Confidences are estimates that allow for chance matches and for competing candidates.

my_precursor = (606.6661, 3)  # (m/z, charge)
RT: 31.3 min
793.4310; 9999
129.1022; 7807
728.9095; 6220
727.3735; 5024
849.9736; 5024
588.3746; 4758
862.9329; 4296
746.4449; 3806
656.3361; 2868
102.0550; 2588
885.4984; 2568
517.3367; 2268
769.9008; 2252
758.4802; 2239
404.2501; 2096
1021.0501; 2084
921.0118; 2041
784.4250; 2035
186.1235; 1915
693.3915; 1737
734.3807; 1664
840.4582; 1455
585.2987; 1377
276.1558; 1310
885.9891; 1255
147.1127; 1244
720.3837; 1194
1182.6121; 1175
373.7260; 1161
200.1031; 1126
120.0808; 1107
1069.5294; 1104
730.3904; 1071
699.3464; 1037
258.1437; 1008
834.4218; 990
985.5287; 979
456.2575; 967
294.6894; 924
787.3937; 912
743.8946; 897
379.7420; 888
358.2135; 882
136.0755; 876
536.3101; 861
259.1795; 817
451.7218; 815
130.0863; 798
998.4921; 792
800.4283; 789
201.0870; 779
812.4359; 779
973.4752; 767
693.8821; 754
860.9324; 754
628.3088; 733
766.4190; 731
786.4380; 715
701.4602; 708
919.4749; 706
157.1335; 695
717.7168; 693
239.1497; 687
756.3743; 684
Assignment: QDPKGAYAAAVPIFIEK [90%]
Mods: none | Matched intensity: 22% | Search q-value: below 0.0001 | Protein: NAD-dependent epimerase/dehydratase (Amuc_0029, B2UL87) | Observed mass: 1816.976 Da
Peak labels:
793.4310; 9999 ?
129.1022; 7807 y1-H2O
728.9095; 6220 ?
727.3735; 5024 ?
849.9736; 5024 ?
588.3746; 4758 ?
862.9329; 4296 ?
746.4449; 3806 y6
656.3361; 2868 ?
102.0550; 2588 immonium E
885.4984; 2568 ?
517.3367; 2268 ?
769.9008; 2252 ?
758.4802; 2239 ?
404.2501; 2096 ?
1021.0501; 2084 ?
921.0118; 2041 ?
784.4250; 2035 ?
186.1235; 1915 ?
693.3915; 1737 ?
734.3807; 1664 ?
840.4582; 1455 ?
585.2987; 1377 b12++
276.1558; 1310 y2
885.9891; 1255 ?
147.1127; 1244 y1
720.3837; 1194 ?
1182.6121; 1175 ?
373.7260; 1161 y6++
200.1031; 1126 ?
120.0808; 1107 immonium F
1069.5294; 1104 ?
730.3904; 1071 ?
699.3464; 1037 ?
258.1437; 1008 y2-H2O
834.4218; 990 ?
985.5287; 979 ?
456.2575; 967 ?
294.6894; 924 ?
787.3937; 912 ?
743.8946; 897 ?
379.7420; 888 ?
358.2135; 882 ?
136.0755; 876 immonium Y
536.3101; 861 y4
259.1795; 817 ?
451.7218; 815 b9++
130.0863; 798 y1-NH3
998.4921; 792 ?
800.4283; 789 ?
201.0870; 779 ?
812.4359; 779 ?
973.4752; 767 b10
693.8821; 754 ?
860.9324; 754 ?
628.3088; 733 ?
766.4190; 731 ?
786.4380; 715 ?
701.4602; 708 ?
919.4749; 706 ?
157.1335; 695 ?
717.7168; 693 ?
239.1497; 687 ?
756.3743; 684 ?
Looks chimeric with: GKAQAEAALEAARAEAEGLALKEK [z=4] - 186.1235 is b2, 404.2501 is y3, 456.2575 is b5, 517.3367 is y4, 588.3746 is y5, 656.3361 is b7, 701.4602 is y6, 727.3735 is b8, 758.4802 is y7, 840.4582 is b9

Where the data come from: The material is from Akkermansia muciniphila ATCC BAA-835. Digestion enzyme: trypsin. Spectra were recorded on Orbitrap Exploris 480 using HCD fragmentation.